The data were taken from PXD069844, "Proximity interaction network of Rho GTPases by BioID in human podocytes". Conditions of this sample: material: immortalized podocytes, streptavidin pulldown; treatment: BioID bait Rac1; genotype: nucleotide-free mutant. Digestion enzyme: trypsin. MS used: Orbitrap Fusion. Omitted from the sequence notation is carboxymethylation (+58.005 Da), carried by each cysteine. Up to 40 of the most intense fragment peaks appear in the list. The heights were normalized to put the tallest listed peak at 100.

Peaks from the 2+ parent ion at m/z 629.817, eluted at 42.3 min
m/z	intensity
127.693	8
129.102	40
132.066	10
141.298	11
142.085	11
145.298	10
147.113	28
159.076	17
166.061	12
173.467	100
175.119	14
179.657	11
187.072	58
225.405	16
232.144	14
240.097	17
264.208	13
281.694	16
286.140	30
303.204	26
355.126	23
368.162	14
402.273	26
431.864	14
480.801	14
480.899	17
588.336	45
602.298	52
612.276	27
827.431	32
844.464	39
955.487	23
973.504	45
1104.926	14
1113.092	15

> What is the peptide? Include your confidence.
DAVEQQGEVK[Formyl]K (confidence 0.90)

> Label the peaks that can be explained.
b2 (187.07); y5 (588.34); y8 (973.50); y1-H2O (129.10); y7 (844.46); y7-NH3 (827.43); b3 (286.14); y1 (147.11); y3 (402.27); y2 (303.20); y8-H2O (955.49); a2 (159.08)